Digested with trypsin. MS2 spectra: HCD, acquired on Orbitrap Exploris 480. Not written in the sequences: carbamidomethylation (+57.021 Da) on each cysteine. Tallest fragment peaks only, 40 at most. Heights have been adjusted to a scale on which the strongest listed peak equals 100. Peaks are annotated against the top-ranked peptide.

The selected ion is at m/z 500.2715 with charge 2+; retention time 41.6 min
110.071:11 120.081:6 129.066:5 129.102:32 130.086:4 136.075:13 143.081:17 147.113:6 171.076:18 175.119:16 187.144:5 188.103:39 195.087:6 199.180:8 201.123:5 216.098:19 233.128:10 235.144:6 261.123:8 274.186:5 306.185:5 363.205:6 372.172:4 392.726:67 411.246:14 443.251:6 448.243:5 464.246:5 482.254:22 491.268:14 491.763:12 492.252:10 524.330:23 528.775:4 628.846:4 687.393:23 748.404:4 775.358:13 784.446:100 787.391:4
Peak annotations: Imm-H = 110.071 | Imm-Y = 136.075 | y1 = 175.119 | a2 = 188.103 | b2 = 216.098 | int PY-CO = 233.128 | int PY = 261.123 | y2 = 274.186 | y6^2 = 392.726 | y3 = 411.246 | y7^2 = 443.251 | parent-H2O^2 = 491.268 | parent-NH3^2 = 491.763 | y4 = 524.330 | y5 = 687.393 | y6 = 784.446
Possible peptides: {"NTPYLHVR": "secure, 99%"}
Modifications: none; Monoisotopic mass: 998.5298 Da; Error: -1.3 ppm; Matched intensity: 65%; Bonds covered: 7 of 7; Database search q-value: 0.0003; Protein's organism: Bacteroides intestinalis; Neutral mass: 998.528 Da